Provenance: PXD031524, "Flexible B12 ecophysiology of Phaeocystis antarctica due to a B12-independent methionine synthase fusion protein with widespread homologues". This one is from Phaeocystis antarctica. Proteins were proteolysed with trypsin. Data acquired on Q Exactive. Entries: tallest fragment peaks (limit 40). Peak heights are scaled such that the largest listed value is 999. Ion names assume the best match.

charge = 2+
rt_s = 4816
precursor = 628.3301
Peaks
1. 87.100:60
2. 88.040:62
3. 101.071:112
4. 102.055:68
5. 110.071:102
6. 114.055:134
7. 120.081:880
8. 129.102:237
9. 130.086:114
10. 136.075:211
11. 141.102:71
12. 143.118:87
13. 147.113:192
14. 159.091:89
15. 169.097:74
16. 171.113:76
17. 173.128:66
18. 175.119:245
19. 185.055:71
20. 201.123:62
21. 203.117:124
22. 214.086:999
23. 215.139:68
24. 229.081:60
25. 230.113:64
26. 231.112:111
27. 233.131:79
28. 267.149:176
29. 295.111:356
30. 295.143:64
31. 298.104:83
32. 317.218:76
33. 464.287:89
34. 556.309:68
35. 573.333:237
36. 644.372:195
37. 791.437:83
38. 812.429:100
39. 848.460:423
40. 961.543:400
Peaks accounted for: immonium F at 120.081, int AP-CO at 141.102, int IG-CO at 143.118, int AP at 169.097, int IG at 171.113, y1 at 175.119, int LT at 215.139, b2-CH4SO at 231.112, b2 at 295.111, y5-NH3 at 556.309, y5 at 573.333, y6 at 644.372, y7 at 791.437, y8 at 848.460, y9 at 961.543
Proposed sequence: FM[Oxidation]IGFAPLTSR
Match probability: 99%
Elemental formula: C58H90N14O15S
Theoretical neutral mass: 1254.6431 Da
Error: +2.0 ppm
Share of listed intensity explained: 49%
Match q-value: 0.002
From protein: Tubulin beta chain (PANT1444_LOCUS3371, A0A7S0E3J5)
Taxon: Phaeocystis antarctica
Precursor neutral mass: 1254.646 Da
Residues whose order the peaks leave open: F1-M2, P7-S10